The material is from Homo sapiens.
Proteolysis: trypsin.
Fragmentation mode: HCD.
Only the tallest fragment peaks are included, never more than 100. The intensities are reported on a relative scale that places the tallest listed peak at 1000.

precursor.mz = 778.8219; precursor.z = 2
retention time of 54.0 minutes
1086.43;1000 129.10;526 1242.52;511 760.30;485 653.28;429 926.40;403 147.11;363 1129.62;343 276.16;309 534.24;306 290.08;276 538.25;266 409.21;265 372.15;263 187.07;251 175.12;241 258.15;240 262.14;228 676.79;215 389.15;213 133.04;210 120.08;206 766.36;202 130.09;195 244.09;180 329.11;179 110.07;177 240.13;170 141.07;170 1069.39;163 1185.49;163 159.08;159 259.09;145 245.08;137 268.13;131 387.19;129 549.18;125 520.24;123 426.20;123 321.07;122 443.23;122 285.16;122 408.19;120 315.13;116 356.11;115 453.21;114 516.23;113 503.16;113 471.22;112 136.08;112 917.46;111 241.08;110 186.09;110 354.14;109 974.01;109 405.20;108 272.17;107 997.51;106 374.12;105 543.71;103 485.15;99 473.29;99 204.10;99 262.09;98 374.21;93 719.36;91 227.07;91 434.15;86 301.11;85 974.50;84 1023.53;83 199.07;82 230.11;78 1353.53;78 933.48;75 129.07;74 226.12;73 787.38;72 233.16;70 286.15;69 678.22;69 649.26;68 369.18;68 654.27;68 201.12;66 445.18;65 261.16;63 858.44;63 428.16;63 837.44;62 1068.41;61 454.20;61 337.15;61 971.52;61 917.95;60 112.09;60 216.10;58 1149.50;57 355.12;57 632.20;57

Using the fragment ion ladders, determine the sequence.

The precursor appears at m/z 778.8219 with charge 2+; its neutral mass is 1555.629 Da.

y series | from C-terminus | start H2O + H+ (19.018):
y1 147.11: +128.09 = K
y2 262.14: +115.03 = D
y3 409.21: +147.07 = F
y4 538.25: +129.04 = E
y5 653.28: +115.03 = D
y6 766.36: +113.08 = L/I
y7 926.40: +160.04 = C(+57.02)
y8 1086.43: +160.03 = C(+57.02)
y9 1185.49: +99.06 = V
y10 1242.52: +57.03 = G
Step from the final y ion to the whole peptide (MH+): 314.12 = residues left unassigned

b-ion ladder, read starting at the N-terminus, from a single proton (1.007):
b? 187.07: +186.06 = perhaps W, or A + D, or E + G (order unknown)
b? 315.13: +128.06 = Q
b? 372.15: +57.02 = G
b? 471.22: +99.07 = V

So far the sequence reads <gap 186.06>QGVC(cam)C(cam)LDEFDK, with masses in place of the unread parts. L = Leu or Ile.

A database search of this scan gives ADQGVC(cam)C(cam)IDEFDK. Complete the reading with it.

186.06 = AD (calculated 186.064)
Its calculated mass is 1555.628 Da, and the precursor gives 1555.629.

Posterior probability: 0.99
Fragment ions:
y8	1086.43
y1-18	129.10
y10	1242.52
y5	653.28
y7	926.40
y1	147.11
y4	538.25
y3	409.21
b4	372.15
b2	187.07
y2	262.14
y11-18(2+)	676.79
int(C(cam)ID)	389.15
immonium C(cam)	133.04
immonium F	120.08
y6	766.36
y1-17	130.09
int(DQ)	244.09
y8-17	1069.39
y9	1185.49
a2	159.08
int(DE)	245.08
int(C(cam)C(cam)ID)	549.18
y4-18	520.24
int(C(cam)C(cam))	321.07
a5	443.23
int(QGV)	285.16
b3	315.13
b5-18	453.21
b5	471.22
int(QG)	186.09
b4-18	354.14
y8(2+)	543.71
int(DE-18)	227.07
int(C(cam)C(cam)I)	434.15
int(DQG)	301.11
y11-17	1353.53
int(QGVC(cam))	445.18
y8-18	1068.41
b5-17	454.20
int(DQ-28)	216.10
b4-17	355.12